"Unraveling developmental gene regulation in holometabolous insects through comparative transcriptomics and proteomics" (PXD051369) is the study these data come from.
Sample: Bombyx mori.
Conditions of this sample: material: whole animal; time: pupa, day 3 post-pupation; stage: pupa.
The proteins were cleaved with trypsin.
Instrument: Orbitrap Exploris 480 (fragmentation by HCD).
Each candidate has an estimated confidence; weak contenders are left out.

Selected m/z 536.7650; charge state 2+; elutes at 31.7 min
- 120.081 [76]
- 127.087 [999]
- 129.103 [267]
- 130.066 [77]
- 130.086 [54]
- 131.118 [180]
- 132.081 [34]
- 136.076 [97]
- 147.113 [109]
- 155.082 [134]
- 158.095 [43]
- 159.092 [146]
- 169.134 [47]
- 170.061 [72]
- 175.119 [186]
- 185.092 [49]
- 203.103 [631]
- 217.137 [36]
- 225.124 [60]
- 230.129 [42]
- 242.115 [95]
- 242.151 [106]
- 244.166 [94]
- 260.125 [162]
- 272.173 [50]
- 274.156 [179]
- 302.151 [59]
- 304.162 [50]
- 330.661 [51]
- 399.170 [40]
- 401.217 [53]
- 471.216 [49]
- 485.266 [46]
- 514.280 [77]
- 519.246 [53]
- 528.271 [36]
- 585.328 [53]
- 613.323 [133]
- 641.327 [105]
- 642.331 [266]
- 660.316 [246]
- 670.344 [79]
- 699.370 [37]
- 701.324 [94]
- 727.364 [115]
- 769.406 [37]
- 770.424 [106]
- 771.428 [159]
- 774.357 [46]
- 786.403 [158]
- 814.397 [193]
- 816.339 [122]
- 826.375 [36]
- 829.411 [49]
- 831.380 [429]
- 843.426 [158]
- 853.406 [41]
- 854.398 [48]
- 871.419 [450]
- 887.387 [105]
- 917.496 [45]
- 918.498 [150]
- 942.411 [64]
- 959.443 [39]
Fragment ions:
175.119: y1
304.162: y2
660.316: y5
330.661: y5 2+
774.357: y6
831.380: y7
959.443: y8
242.151: b2
158.095: y1-NH3
942.411: y8-NH3
471.216: y8-H2O 2+
225.124: b2-NH3
Potential peptides:
  LQGNPC[Carbamidomethyl]VER - firm, 99%
Modifications: carbamidomethylation on C6 | Intensity explained: 17% | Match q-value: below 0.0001 | Protein match: Elongator complex protein 5 (101742600, A0A8R1WIN9) | Observed mass: 1071.515 Da | Residues the ladder does not order: P5-V7